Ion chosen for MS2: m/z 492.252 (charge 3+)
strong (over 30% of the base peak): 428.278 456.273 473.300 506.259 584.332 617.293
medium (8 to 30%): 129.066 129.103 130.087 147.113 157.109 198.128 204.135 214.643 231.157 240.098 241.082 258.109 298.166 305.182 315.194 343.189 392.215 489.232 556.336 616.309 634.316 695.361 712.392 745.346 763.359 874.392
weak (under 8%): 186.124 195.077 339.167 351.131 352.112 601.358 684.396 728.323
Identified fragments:
* 147.11 = y(1)
* 204.14 = y(2)
* 305.18 = y(3)
* 392.22 = y(4)
* 506.26 = y(5)
* 634.32 = y(6)
* 763.36 = y(7)
* 343.19 = b(2)
* 456.27 = b(3)
* 584.33 = b(4)
* 712.39 = b(5)
* 129.10 = y(1)-H2O
* 130.09 = y(1)-NH3
* 186.12 = y(2)-H2O
* 489.23 = y(5)-NH3
* 616.31 = y(6)-H2O
* 617.29 = y(6)-NH3
* 745.35 = y(7)-H2O
* 874.39 = y(8)-NH3
* 695.36 = b(5)-NH3
* 315.19 = a(2)
* 428.28 = a(3)
* 556.34 = a(4)
* 684.40 = a(5)
* 240.10 = int QE-H2O
* 258.11 = int QE
Possible identities:
1. RWLQQEQNSTGK: 0.99
PTMs: none
Molecular formula: C62H99N21O21
Calculated monoisotopic mass: 1473.7324 Da
Backbone bonds with an ion: 10 of 11
From protein: Hexosaminidase D (HEXD, Q8WVB3)
Residues: 161-172
Organism: Homo sapiens
Neutral mass: 1473.734 Da

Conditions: This sample is of Homo sapiens origin. The digesting enzyme was trypsin. The fragments were produced by HCD.